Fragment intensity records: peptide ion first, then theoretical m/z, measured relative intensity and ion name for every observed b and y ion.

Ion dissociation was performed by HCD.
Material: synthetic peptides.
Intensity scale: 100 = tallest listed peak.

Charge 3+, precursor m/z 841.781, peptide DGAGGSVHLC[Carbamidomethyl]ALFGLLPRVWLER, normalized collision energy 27
173.056 [12] "b2"; 175.119 [23] "y1"; 244.093 [12] "b3"; 301.114 [5] "b4"; 358.136 [4] "b5"
445.168 [9] "b6"; 478.277 [5] "y7²⁺"; 544.236 [8] "b7"; 619.872 [5] "y10²⁺"; 681.295 [25] "b8"
728.356 [5] "b15²⁺"; 749.948 [7] "y12²⁺"; 785.467 [20] "y13²⁺"; 794.379 [17] "b9"; 865.482 [67] "y14²⁺"
911.475 [6] "b18²⁺"; 922.024 [48] "y15²⁺"; 954.410 [6] "b10"; 990.554 [100] "y16²⁺"; 1040.088 [27] "y17²⁺"
1083.604 [11] "y18²⁺"; 1112.115 [14] "y19²⁺"; 1140.625 [14] "y20²⁺"; 1175.112 [12] "b22²⁺"; 1176.144 [11] "y21²⁺"

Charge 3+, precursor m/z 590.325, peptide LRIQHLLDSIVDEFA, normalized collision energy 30
237.123 [31] "y2"; 270.192 [2] "b2"; 324.701 [3] "b5²⁺"; 381.243 [3] "b6²⁺"; 437.785 [5] "b7²⁺"
495.298 [17] "b8²⁺"; 511.335 [4] "b4"; 538.814 [57] "b9²⁺"; 595.356 [28] "b10²⁺"; 644.890 [18] "b11²⁺"
648.394 [6] "b5"; 702.404 [100] "b12²⁺"; 761.478 [8] "b6"; 766.925 [52] "b13²⁺"; 840.459 [2] "b14²⁺"
874.562 [6] "b7"; 989.589 [5] "b8"; 1076.621 [3] "b9"; 1189.705 [5] "b10"; 1288.774 [2] "b11"
1403.801 [1] "b12"

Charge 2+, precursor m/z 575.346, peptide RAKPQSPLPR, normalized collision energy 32
175.119 [91] "y1"; 272.172 [44] "y2"; 439.764 [27] "b8²⁺"; 461.777 [26] "y8²⁺"; 668.384 [19] "b6"
794.452 [81] "y7"; 878.521 [79] "b8"; 922.547 [37] "y8"; 993.584 [100] "y9"

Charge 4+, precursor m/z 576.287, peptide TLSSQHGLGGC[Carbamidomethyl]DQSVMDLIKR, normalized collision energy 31
175.119 [11] "y1"; 215.139 [39] "b2"; 265.195 [4] "y4²⁺"; 302.171 [3] "b3"; 303.214 [6] "y2"
322.708 [2] "y5²⁺"; 388.228 [12] "y6²⁺"; 416.298 [9] "y3"; 437.763 [8] "y7²⁺"; 481.279 [8] "y8²⁺"
529.382 [12] "y4"; 545.308 [6] "y9²⁺"; 595.963 [9] "y16³⁺"; 602.821 [6] "y10²⁺"; 607.267 [1] "b12²⁺"
638.649 [1] "y17³⁺"; 644.409 [24] "y5"; 654.321 [1] "b6"; 667.660 [9] "y18³⁺"; 682.837 [3] "y11²⁺"
696.670 [100] "y19³⁺"; 711.342 [5] "b7"; 711.347 [5] "y12²⁺"; 734.365 [8] "y20³⁺"; 739.858 [14] "y13²⁺"
775.449 [45] "y6"; 796.400 [5] "y14²⁺"; 824.911 [15] "y15²⁺"; 874.518 [13] "y7"; 893.440 [9] "y16²⁺"
961.550 [17] "y8"; 1089.609 [2] "y9"; 1204.635 [1] "y10"

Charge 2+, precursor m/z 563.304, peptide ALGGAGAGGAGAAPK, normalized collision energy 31
147.113 [5] "y1"; 185.128 [47] "b2"; 242.150 [12] "b3"; 244.166 [41] "y2"; 299.171 [17] "b4"
314.674 [1] "y8²⁺"; 315.203 [14] "y3"; 350.193 [1] "y9²⁺"; 370.208 [15] "b5"; 378.704 [5] "y10²⁺"
386.240 [3] "y4"; 414.222 [5] "y11²⁺"; 427.230 [8] "b6"; 442.733 [3] "y12²⁺"; 443.261 [11] "y5"
471.244 [11] "y13²⁺"; 498.267 [5] "b7"; 514.298 [6] "y6"; 527.786 [10] "y14²⁺"; 555.289 [1] "b8"
571.320 [20] "y7"; 612.310 [1] "b9"; 628.341 [91] "y8"; 699.378 [28] "y9"; 756.400 [100] "y10"
811.406 [2] "b12"; 827.437 [23] "y11"; 882.443 [3] "b13"; 884.458 [20] "y12"; 941.480 [98] "y13"

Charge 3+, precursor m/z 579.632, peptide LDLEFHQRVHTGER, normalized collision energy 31
175.119 [21] "y1"; 229.118 [27] "b2"; 300.148 [2] "y5²⁺"; 304.162 [3] "y2"; 342.202 [9] "b3"
361.183 [3] "y3"; 427.733 [9] "y7²⁺"; 462.231 [7] "y4"; 471.245 [4] "b4"; 491.762 [26] "y8²⁺"
520.270 [6] "b8²⁺"; 560.292 [45] "y9²⁺"; 599.290 [9] "y5"; 633.826 [82] "y10²⁺"; 638.333 [5] "b10²⁺"
698.347 [82] "y11²⁺"; 698.358 [82] "y6"; 754.889 [78] "y12²⁺"; 781.889 [3] "b13²⁺"; 812.403 [100] "y13²⁺"
883.431 [2] "b7"

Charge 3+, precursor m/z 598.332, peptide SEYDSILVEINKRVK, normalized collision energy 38
147.113 [22] "y1"; 217.082 [91] "b2"; 246.181 [6] "y2"; 379.256 [7] "y6²⁺"; 380.145 [3] "b3"
402.282 [18] "y3"; 443.777 [14] "y7²⁺"; 493.311 [26] "y8²⁺"; 495.172 [2] "b4"; 530.377 [14] "y4"
549.853 [40] "y9²⁺"; 606.395 [10] "y10²⁺"; 644.420 [36] "y5"; 649.911 [21] "y11²⁺"; 707.425 [26] "y12²⁺"
757.504 [45] "y6"; 788.956 [21] "y13²⁺"; 886.547 [100] "y7"; 985.615 [87] "y8"; 1098.699 [63] "y9"
1211.783 [4] "y10"; 1298.815 [5] "y11"; 1413.842 [2] "y12"

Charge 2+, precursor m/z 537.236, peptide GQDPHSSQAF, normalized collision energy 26
166.086 [100] "y1"; 186.087 [46] "b2"; 237.123 [55] "y2"; 301.114 [19] "b3"; 355.149 [2] "b7²⁺"
365.182 [2] "y3"; 419.178 [13] "b8²⁺"; 452.214 [1] "y4"; 454.696 [41] "b9²⁺"; 508.725 [3] "y9²⁺"
535.226 [7] "b5"; 539.246 [3] "y5"; 622.258 [4] "b6"; 676.305 [10] "y6"; 709.290 [6] "b7"
773.358 [50] "y7"; 837.349 [61] "b8"; 888.385 [47] "y8"; 908.386 [98] "b9"

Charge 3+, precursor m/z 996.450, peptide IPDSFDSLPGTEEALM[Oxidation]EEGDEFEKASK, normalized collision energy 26
147.113 [6] "y1"; 211.144 [10] "b2"; 234.145 [13] "y2"; 305.182 [16] "y3"; 326.171 [11] "b3"
413.203 [7] "b4"; 433.277 [11] "y4"; 505.743 [3] "y9²⁺"; 560.271 [5] "b5"; 562.320 [3] "y5"
570.264 [2] "y10²⁺"; 675.298 [15] "b6"; 708.303 [12] "y12²⁺"; 709.388 [4] "y6"; 762.330 [23] "b7"
764.845 [8] "y13²⁺"; 800.364 [9] "y14²⁺"; 838.430 [8] "y7"; 864.885 [3] "y15²⁺"; 875.415 [47] "b8"
929.407 [4] "y16²⁺"; 972.467 [4] "b9"; 1008.441 [6] "y18²⁺"; 1010.479 [20] "y9"; 1056.968 [100] "y19²⁺"
1113.510 [7] "y20²⁺"; 1130.536 [3] "b11"; 1139.521 [14] "y10"; 1157.026 [12] "y21²⁺"; 1214.539 [13] "y22²⁺"
1259.579 [5] "b12"; 1268.564 [15] "y11"; 1288.073 [5] "y23²⁺"; 1331.589 [6] "y24²⁺"; 1388.622 [4] "b13"
1389.103 [9] "y25²⁺"; 1415.599 [12] "y12"; 1437.629 [6] "y26²⁺"; 1459.659 [7] "b14"; 1528.684 [4] "y13"

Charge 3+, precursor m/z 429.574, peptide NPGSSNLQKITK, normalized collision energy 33
147.113 [73] "y1"; 212.103 [14] "b2"; 245.173 [14] "y4²⁺"; 248.160 [100] "y2"; 269.124 [1] "b3"
309.203 [2] "y5²⁺"; 361.245 [70] "y3"; 365.745 [23] "y6²⁺"; 422.766 [39] "y7²⁺"; 443.188 [28] "b5"
466.282 [62] "y8²⁺"; 489.340 [69] "y4"; 509.798 [22] "y9²⁺"; 538.309 [59] "y10²⁺"; 586.835 [20] "y11²⁺"
617.398 [59] "y5"; 730.482 [27] "y6"; 798.374 [2] "b8"; 844.525 [14] "y7"; 931.557 [13] "y8"
1018.589 [2] "y9"; 1075.611 [6] "y10"

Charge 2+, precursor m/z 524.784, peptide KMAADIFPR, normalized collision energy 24
175.119 [2] "y1"; 260.143 [15] "b2"; 272.172 [7] "y2"; 331.180 [6] "b3"; 402.217 [6] "b4"
419.240 [9] "y3"; 460.737 [4] "y8²⁺"; 517.244 [18] "b5"; 532.324 [34] "y4"; 630.328 [4] "b6"
647.351 [17] "y5"; 718.388 [23] "y6"; 777.396 [6] "b7"; 789.425 [100] "y7"; 874.449 [1] "b8"
920.466 [93] "y8"

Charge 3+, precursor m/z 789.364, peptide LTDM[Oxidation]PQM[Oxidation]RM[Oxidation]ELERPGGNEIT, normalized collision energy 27
120.066 [41] "y1"; 215.139 [35] "b2"; 233.150 [19] "y2"; 330.166 [26] "b3"; 477.201 [19] "b4"
503.228 [1] "b8²⁺"; 533.257 [1] "y5"; 576.746 [2] "b9²⁺"; 641.267 [6] "b10²⁺"; 681.322 [6] "y12²⁺"
687.331 [5] "y7"; 697.809 [2] "b11²⁺"; 702.313 [1] "b6"; 759.372 [5] "y13²⁺"; 832.890 [4] "y14²⁺"
840.381 [4] "b13²⁺"; 843.432 [4] "y8"; 888.908 [3] "b14²⁺"; 896.919 [3] "y15²⁺"; 945.446 [37] "y16²⁺"
945.929 [30] "b16²⁺"; 972.474 [5] "y9"; 1002.950 [9] "b17²⁺"; 1018.964 [10] "y17²⁺"; 1067.472 [100] "b18²⁺"
1076.477 [20] "y18²⁺"; 1085.559 [3] "y10"; 1124.014 [14] "b19²⁺"; 1127.001 [9] "y19²⁺"; 1214.601 [1] "y11"

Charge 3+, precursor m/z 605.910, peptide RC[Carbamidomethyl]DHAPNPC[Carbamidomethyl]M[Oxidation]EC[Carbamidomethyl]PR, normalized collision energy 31
272.172 [8] "y2"; 285.116 [44] "b4²⁺"; 320.635 [29] "b5²⁺"; 369.161 [3] "b6²⁺"; 426.182 [54] "b7²⁺"
432.166 [13] "b3"; 434.659 [2] "y6²⁺"; 474.709 [2] "b8²⁺"; 483.186 [80] "y7²⁺"; 540.207 [2] "y8²⁺"
561.245 [9] "y4"; 569.225 [30] "b4"; 588.733 [34] "y9²⁺"; 624.252 [2] "y10²⁺"; 640.262 [100] "b5"
708.280 [14] "y5"; 851.358 [39] "b7"; 868.311 [13] "y6"; 965.364 [65] "y7"; 1079.407 [7] "y8"
1176.459 [8] "y9"

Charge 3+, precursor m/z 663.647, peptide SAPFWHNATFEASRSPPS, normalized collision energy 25
159.076 [34] "b2"; 203.103 [29] "y2"; 256.129 [3] "b3"; 300.155 [45] "y3"; 351.182 [5] "y7²⁺"
387.187 [12] "y4"; 415.704 [5] "y8²⁺"; 489.238 [10] "y9²⁺"; 506.735 [6] "b9²⁺"; 543.289 [11] "y5"
630.321 [50] "y6"; 644.791 [4] "b11²⁺"; 700.831 [9] "y13²⁺"; 701.358 [85] "y7"; 793.871 [13] "y14²⁺"
801.876 [17] "b14²⁺"; 830.400 [55] "y8"; 840.379 [4] "b7"; 845.392 [33] "b15²⁺"; 867.405 [17] "y15²⁺"
893.918 [7] "b16²⁺"; 911.416 [9] "b8"; 915.932 [100] "y16²⁺"; 977.469 [29] "y9"; 1012.464 [11] "b9"
1078.516 [9] "y10"; 1149.553 [5] "y11"; 1159.532 [5] "b10"; 1263.596 [4] "y12"; 1288.575 [4] "b11"
1400.655 [3] "y13"